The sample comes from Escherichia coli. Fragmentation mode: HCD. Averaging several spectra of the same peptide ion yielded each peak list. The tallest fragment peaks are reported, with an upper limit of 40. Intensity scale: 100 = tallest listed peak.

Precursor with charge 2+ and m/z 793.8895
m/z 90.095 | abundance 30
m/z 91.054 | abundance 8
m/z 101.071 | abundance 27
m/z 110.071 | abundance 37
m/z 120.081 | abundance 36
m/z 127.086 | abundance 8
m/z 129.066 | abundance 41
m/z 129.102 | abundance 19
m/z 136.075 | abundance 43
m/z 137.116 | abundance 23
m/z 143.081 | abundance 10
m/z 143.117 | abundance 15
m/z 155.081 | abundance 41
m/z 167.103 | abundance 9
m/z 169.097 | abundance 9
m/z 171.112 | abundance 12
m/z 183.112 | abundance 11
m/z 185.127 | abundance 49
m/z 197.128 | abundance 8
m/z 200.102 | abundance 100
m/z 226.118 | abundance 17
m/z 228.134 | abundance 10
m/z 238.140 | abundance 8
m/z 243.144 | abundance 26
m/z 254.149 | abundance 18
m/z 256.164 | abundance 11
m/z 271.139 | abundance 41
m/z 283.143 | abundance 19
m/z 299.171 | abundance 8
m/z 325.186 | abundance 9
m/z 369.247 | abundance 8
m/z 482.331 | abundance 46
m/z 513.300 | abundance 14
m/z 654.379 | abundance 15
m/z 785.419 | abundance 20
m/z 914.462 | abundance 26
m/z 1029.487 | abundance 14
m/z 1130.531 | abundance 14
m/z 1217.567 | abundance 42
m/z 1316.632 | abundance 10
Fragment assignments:
101.071: a2
129.066: b2
143.081: int. AA
143.117: int. AV-CO
171.112: int. AV
185.127: y1
200.102: b3
243.144: a4
256.164: y2
271.139: b4
369.247: y3
482.331: y4
654.379: y6
785.419: y7
914.462: y8
1029.487: y9
1130.531: y10
1217.567: y11
1316.632: y12
Candidate sequences:
1. GAAAVSTDEMGDIIAR[Label:13C(6)15N(4)] (0.99)
Modified residues: a heavy SILAC label on R16; Elemental formula: C58[13C]6H109N15[15N]4O25S; Theoretical neutral mass: 1585.7645 Da; Explained intensity: 58%; Backbone bonds with an ion: 13 of 15; Protein: 3-isopropylmalate dehydrogenase (leuB, P30125); Position in protein: 342-357